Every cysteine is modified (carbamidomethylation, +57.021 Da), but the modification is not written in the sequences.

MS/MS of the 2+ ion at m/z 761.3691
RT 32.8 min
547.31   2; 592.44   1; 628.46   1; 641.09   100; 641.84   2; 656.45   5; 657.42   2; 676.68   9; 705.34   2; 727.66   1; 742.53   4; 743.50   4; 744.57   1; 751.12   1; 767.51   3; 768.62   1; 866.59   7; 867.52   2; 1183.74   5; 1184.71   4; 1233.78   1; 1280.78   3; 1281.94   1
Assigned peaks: 767.51: y7, 866.59: y8, 1183.74: y11, 1280.78: y12, 641.09: y12++, 676.68: y13++, 656.45: b7, 1233.78: b12, 657.42: b7 iso1, 768.62: y7 iso1, 867.52: y8 iso1, 1184.71: y11 iso1, 1281.94: y12 iso1
Possible identities:
#1 IGAPPGYVGYEEGGR [very high]
PTMs: none; Error: -1.5 ppm; Matched intensity: 88%; Bonds covered: 6 of 14; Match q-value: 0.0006; Measured neutral mass: 1520.724 Da; Termini: one end was not made by the enzyme; Residues the ladder does not order: I1-G2, P5-Y7, G9-E12, G13-R15

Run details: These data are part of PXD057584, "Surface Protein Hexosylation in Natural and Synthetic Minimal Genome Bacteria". Species listed for the study: Mycoplasmoides genitalium G37 and Mycoplasma mycoides subsp. capri str. GM12. Sample details: strain: JCVI-Syn3A; material: membrane-enriched cell fraction; genotype: synthetic minimal genome; medium: SP4 medium with 3 mg/mL maltose; time: stationary phase; extract: trypsin/Lys-C digest, C18 cleanup. Enzyme used for proteolysis: trypsin. The measurements were made on LTQ Orbitrap Velos Pro. The fragment scans are low resolution (about ±0.5 m/z).